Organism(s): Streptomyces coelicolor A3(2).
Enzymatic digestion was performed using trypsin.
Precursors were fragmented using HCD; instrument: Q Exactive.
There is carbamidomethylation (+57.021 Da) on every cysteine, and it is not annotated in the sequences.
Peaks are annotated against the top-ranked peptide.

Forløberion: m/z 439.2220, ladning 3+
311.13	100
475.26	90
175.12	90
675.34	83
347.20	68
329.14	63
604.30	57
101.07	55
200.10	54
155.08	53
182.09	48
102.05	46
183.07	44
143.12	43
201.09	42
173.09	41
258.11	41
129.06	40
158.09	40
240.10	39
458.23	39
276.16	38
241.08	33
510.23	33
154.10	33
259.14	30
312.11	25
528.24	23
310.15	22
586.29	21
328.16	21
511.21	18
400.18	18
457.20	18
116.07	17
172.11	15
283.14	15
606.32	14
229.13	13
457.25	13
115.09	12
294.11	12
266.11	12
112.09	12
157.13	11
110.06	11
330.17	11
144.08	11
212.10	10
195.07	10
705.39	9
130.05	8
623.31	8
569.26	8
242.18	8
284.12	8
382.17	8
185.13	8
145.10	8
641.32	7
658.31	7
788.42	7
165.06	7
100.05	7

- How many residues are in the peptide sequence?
  Number of residues: 12.

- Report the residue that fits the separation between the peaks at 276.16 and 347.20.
  The spacing of 71.04 matches alanine (A), whose residue mass is 71.04.

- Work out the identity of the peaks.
  101.07 is a1 | 102.05 is imm(E) | 112.09 is imm(R-NH3) | 145.10 is internal-AT-CO | 155.08 is internal-AT-H2O | 157.13 is internal-AI-CO | 158.09 is y1-NH3 | 172.11 is a2 | 173.09 is internal-AT | 175.12 is y1 | 182.09 is b2-H2O | 183.07 is b2-NH3 | 185.13 is internal-AI | 200.10 is b2 | 201.09 is internal-EA | 229.13 is y4-H2O^2+ | 240.10 is internal-QE-H2O | 258.11 is internal-QE | 259.14 is y2-NH3 | 276.16 is y2 | 310.15 is b3-H2O | 311.13 is b3-NH3 | 328.16 is b3 | 329.14 is internal-AQE | 330.17 is y3-NH3 | 347.20 is y3 | 400.18 is internal-AQEA | 457.20 is b4 | 457.25 is y4-H2O | 458.23 is y4-NH3 | 475.26 is y4 | 510.23 is b5-H2O | 511.21 is b5-NH3 | 528.24 is b5 | 586.29 is y5-H2O | 604.30 is y5 | 623.31 is b6-H2O | 641.32 is b6 | 658.31 is y6-NH3 | 675.34 is y6 | 788.42 is y7

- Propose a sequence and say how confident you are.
  QAQEAIAEQATR
Confidence: 0.99
Not ruled out: none